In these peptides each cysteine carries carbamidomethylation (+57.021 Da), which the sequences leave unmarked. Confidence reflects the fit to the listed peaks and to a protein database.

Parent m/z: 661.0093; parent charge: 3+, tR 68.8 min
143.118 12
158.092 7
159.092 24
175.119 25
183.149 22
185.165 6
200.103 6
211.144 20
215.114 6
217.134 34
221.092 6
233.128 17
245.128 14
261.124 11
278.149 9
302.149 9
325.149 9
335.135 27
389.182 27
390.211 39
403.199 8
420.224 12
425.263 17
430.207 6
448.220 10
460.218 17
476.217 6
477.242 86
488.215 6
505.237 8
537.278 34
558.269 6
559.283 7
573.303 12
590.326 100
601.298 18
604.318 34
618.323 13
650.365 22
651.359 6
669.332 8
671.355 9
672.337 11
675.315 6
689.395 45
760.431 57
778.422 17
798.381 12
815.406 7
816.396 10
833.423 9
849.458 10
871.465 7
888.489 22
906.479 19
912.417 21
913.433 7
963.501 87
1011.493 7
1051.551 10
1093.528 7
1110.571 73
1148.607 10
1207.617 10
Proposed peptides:
1. YGNIGIAGSPYQAVISGTGR 99%
Modifications: none | Theoretical neutral mass: 1980.0065 Da | Explained intensity: 55% | Backbone bonds with an ion: 14 of 19 | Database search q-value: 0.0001 | Residues whose order the peaks leave open: Y1-G2, A7-S9, G17-G19
Peak labels:
175.119	y1
390.211	y4
477.242	y5
590.326	y6
689.395	y7
760.431	y8
888.489	y9
1051.551	y10
1148.607	y11
221.092	b2
335.135	b3
448.220	b4
505.237	b5
618.323	b6
833.423	b9
1093.528	b11
158.092	y1-NH3
215.114	y2-NH3
460.218	y5-NH3
573.303	y6-NH3
871.465	y9-NH3
430.207	b4-H2O
488.215	b5-NH3
601.298	b6-NH3
671.355	b7-H2O
672.337	b7-NH3
815.406	b9-H2O
816.396	b9-NH3
913.433	b10-NH3
420.224	a4
200.103	internal QA
233.128	internal PY-CO
261.124	internal PY
389.182	internal PYQ
476.217	internal SPYQ

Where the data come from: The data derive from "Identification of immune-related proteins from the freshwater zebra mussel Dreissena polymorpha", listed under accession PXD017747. The sample analysed here came from Dreissena polymorpha. The peptides result from digestion with trypsin. Recorded on Q Exactive HF.